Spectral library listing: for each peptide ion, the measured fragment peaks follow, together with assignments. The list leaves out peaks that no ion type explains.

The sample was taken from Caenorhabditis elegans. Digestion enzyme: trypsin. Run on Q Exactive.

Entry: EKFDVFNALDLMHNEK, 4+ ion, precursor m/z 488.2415
  886.410   999 [y7]
  527.257   660 [y4]
  658.300   629 [y5]
  502.230   462 [b4-H2O]
  601.298   450 [b5-H2O]
  390.199   444 [y3]
  443.707   410 [y7++]
  240.134   409 [b2-H2O]
  201.123   387 [internal-LD-CO]
  771.386   365 [y6]
  500.252   351 [y8++]
  186.087   345 [internal-NA]
  584.276   304 [y10-NH3++]
  258.144   278 [b2]
  158.092   276 [internal-NA-CO]
  520.239   258 [b4]
  619.308   257 [b5]
  535.768   242 [y9++]
  157.133   236 [internal-AL-CO]
  593.291   225 [y10++ isotope]
  1000.486   205 [y8 isotope]
  999.488   204 [y8]
  592.789   199 [y10++]
  262.119   118 [internal-FN]
  387.201   112 [b3-H2O]
  229.118   108 [internal-LD]
  300.157   104 [internal-ALD]
  185.129   94 [internal-AL]
  373.169   88 [y3-NH3]
  386.194   87 [y6++]
  299.171   84 [internal-NAL]
  405.217   79 [b3]
  147.113   77 [y1]
  414.200   62 [internal-NALD]
Assignment confidence: 99%

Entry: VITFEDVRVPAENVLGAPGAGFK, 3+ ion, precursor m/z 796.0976
  576.314   999 [y6]
  704.372   887 [y8]
  817.456   807 [y9]
  185.165   755 [a2]
  1087.566   668 [y21++]
  213.160   431 [b2]
  841.466   343 [y17++]
  963.513   277 [y19++]
  1059.582   268 [b9]
  1037.040   191 [y20++]
  960.516   175 [b8]
  412.181   170 [internal-PAEN]
  727.363   167 [b13-NH3++]
  1470.758   144 [b13]
  898.988   143 [y18++]
  314.208   139 [b3]
  511.253   130 [internal-PAENV]
  647.355   128 [y7]
  221.128   115 [internal-TF-CO]
  1356.705   106 [b12]
  351.202   103 [y3]
  430.209   92 [internal-PGAGF]
  296.196   92 [b3-H2O]
  735.883   84 [b13++]
  1328.695   79 [y14 isotope]
  785.414   78 [b14++]
  249.123   75 [internal-TF]
  1327.702   64 [y14]
  378.165   61 [internal-TFE]
Assignment confidence: 99%